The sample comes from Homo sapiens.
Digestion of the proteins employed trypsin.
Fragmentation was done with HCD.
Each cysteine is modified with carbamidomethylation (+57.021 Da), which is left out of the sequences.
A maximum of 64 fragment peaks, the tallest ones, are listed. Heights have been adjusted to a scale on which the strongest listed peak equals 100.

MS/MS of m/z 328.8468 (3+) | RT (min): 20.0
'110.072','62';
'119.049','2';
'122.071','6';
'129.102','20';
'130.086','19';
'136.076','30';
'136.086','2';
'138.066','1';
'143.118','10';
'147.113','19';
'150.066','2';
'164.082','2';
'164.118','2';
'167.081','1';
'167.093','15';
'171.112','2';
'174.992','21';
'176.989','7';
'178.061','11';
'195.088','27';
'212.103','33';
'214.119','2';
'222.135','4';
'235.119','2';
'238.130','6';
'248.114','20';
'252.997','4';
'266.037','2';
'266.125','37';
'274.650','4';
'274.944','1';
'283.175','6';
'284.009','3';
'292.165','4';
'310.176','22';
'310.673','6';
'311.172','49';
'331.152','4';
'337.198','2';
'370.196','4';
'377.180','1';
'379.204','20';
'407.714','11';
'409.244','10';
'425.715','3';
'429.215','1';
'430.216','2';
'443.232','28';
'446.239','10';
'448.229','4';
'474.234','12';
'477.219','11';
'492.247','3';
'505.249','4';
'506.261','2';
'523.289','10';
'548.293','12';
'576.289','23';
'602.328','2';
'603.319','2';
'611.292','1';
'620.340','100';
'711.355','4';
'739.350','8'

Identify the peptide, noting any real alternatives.
VAGHPNVYK, almost certain

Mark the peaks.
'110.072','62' Imm-H;
'119.049','2' ?;
'122.071','6' ?;
'129.102','20' y1-H2O;
'130.086','19' y1-NH3;
'136.076','30' Imm-Y;
'136.086','2' ?;
'138.066','1' ?;
'143.118','10' a2;
'147.113','19' y1;
'150.066','2' ?;
'164.082','2' ?;
'164.118','2' ?;
'167.081','1' ?;
'167.093','15' int(GH-CO);
'171.112','2' b2;
'174.992','21' ?;
'176.989','7' ?;
'178.061','11' ?;
'195.088','27' int(GH);
'212.103','33' int(PN);
'214.119','2' int(NV);
'222.135','4' ?;
'235.119','2' int(HP);
'238.130','6' ?;
'248.114','20' ?;
'252.997','4' ?;
'266.037','2' ?;
'266.125','37' int(AGH);
'274.650','4' ?;
'274.944','1' ?;
'283.175','6' ?;
'284.009','3' ?;
'292.165','4' y2-H2O;
'310.176','22' y2;
'310.673','6' y5(2+);
'311.172','49' int(PNV);
'331.152','4' ?;
'337.198','2' ?;
'370.196','4' ?;
'377.180','1' int(NVY);
'379.204','20' y6(2+);
'407.714','11' y7(2+);
'409.244','10' y3;
'425.715','3' ?;
'429.215','1' ?;
'430.216','2' ?;
'443.232','28' y8(2+);
'446.239','10' ?;
'448.229','4' int(HPNV);
'474.234','12' int(PNVY);
'477.219','11' ?;
'492.247','3' ?;
'505.249','4' ?;
'506.261','2' y4-NH3;
'523.289','10' y4;
'548.293','12' a6;
'576.289','23' b6;
'602.328','2' ?;
'603.319','2' y5-NH3;
'611.292','1' ?;
'620.340','100' y5;
'711.355','4' ?;
'739.350','8' ?

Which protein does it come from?
Transmembrane protein 236 (TMEM236, Q5W0B7), residues 254 to 262.